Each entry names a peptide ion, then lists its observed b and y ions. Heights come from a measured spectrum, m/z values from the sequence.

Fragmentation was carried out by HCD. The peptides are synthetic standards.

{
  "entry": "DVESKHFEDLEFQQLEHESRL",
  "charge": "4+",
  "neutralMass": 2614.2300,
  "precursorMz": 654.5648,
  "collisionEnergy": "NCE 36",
  "mz": [132.102, 215.103, 288.203, 321.172, 344.145, 348.669, 375.235, 385.693, 422.203, 429.554, 431.177, 442.235, 486.725, 504.278, 506.265, 544.238, 559.272, 570.294, 578.265, 600.780, 641.337, 643.828, 665.302, 686.329, 696.331, 708.349, 729.027, 738.836, 758.038, 764.891, 770.379, 801.052, 802.865, 822.405, 843.400, 866.894, 883.463, 886.926, 960.460, 972.442, 1011.522, 1028.990, 1087.469, 1139.580, 1286.649, 1329.596],
  "h": [4.7, 96.9, 6.9, 49.8, 14.5, 3.5, 64.6, 14.8, 6.9, 2.2, 4.0, 14.4, 14.5, 53.7, 14.4, 28.5, 2.4, 13.6, 4.7, 6.3, 100.0, 56.3, 21.3, 32.6, 10.4, 29.2, 3.9, 8.2, 18.7, 13.7, 92.9, 27.5, 4.8, 15.8, 3.8, 3.5, 53.4, 13.2, 17.8, 4.8, 32.0, 9.0, 4.4, 13.0, 6.1, 2.2],
  "annotation": ["y(1)", "b(2)", "y(2)", "y(5)²⁺", "b(3)", "b(6)²⁺", "y(3)", "y(6)²⁺", "b(7)²⁺", "y(10)³⁺", "b(4)", "y(7)²⁺", "b(8)²⁺", "y(4)", "y(8)²⁺", "b(9)²⁺", "b(5)", "y(9)²⁺", "b(14)³⁺", "b(10)²⁺", "y(5)", "y(10)²⁺", "b(11)²⁺", "y(16)³⁺", "b(6)", "y(11)²⁺", "y(17)³⁺", "b(12)²⁺", "y(18)³⁺", "y(12)²⁺", "y(6)", "y(19)³⁺", "b(13)²⁺", "y(13)²⁺", "b(7)", "b(14)²⁺", "y(7)", "y(14)²⁺", "y(15)²⁺", "b(8)", "y(8)", "y(16)²⁺", "b(9)", "y(9)", "y(10)", "b(11)"]
}

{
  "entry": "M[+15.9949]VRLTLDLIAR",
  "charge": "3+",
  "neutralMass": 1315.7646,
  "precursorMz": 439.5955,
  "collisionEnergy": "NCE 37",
  "mz": [175.119, 246.156, 359.240, 403.212, 472.324, 516.296, 585.372, 587.351, 617.344, 700.435, 730.428, 845.455],
  "h": [100.0, 57.6, 83.9, 15.2, 76.7, 14.6, 4.7, 76.7, 35.8, 11.2, 5.9, 30.8],
  "annotation": ["y(1)", "y(2)", "y(3)", "b(3)", "y(4)", "b(4)", "y(10)²⁺", "y(5)", "b(5)", "y(6)", "b(6)", "b(7)"]
}

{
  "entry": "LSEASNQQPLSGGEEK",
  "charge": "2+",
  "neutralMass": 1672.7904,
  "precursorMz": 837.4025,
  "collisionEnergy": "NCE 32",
  "mz": [147.113, 201.123, 276.155, 330.166, 401.203, 405.198, 462.219, 488.235, 519.241, 602.278, 606.273, 719.357, 730.337, 816.410, 858.395, 944.468, 1072.527, 1186.570, 1273.602, 1344.639, 1473.682, 1560.714],
  "h": [3.4, 10.2, 5.6, 6.0, 4.4, 2.4, 5.7, 2.2, 15.9, 2.5, 27.3, 4.7, 6.1, 100.0, 3.0, 11.5, 6.4, 10.5, 18.7, 7.1, 1.6, 1.6],
  "annotation": ["y(1)", "b(2)", "y(2)", "b(3)", "b(4)", "y(3)", "y(4)", "b(5)", "y(5)", "b(6)", "y(6)", "y(7)", "b(7)", "y(8)", "b(8)", "y(9)", "y(10)", "y(11)", "y(12)", "y(13)", "y(14)", "y(15)"]
}

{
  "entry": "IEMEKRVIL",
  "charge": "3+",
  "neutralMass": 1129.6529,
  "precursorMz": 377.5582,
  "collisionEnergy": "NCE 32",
  "mz": [132.102, 243.134, 245.186, 443.744, 444.770, 500.286, 500.355, 509.292, 628.450, 757.493, 886.482],
  "h": [58.1, 11.6, 9.9, 12.3, 28.0, 44.1, 24.1, 14.2, 64.6, 100.0, 10.0],
  "annotation": ["y(1)", "b(2)", "y(2)", "b(7)²⁺", "y(7)²⁺", "b(8)²⁺", "y(4)", "y(8)²⁺", "y(5)", "y(6)", "b(7)"]
}

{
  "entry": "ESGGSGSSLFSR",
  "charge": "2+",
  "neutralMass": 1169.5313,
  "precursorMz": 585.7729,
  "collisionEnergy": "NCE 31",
  "mz": [175.119, 217.082, 262.151, 274.103, 331.125, 348.687, 409.219, 418.157, 420.714, 449.225, 477.736, 521.252, 522.303, 609.336, 696.367, 753.389, 840.421, 897.442, 954.464, 1041.496],
  "h": [15.4, 10.7, 31.8, 2.5, 2.2, 1.4, 47.6, 1.7, 2.1, 0.9, 0.7, 1.7, 24.3, 51.6, 41.3, 100.0, 41.6, 23.6, 49.5, 7.7],
  "annotation": ["y(1)", "b(2)", "y(2)", "b(3)", "b(4)", "y(6)²⁺", "y(3)", "b(5)", "y(8)²⁺", "y(9)²⁺", "y(10)²⁺", "y(11)²⁺", "y(4)", "y(5)", "y(6)", "y(7)", "y(8)", "y(9)", "y(10)", "y(11)"]
}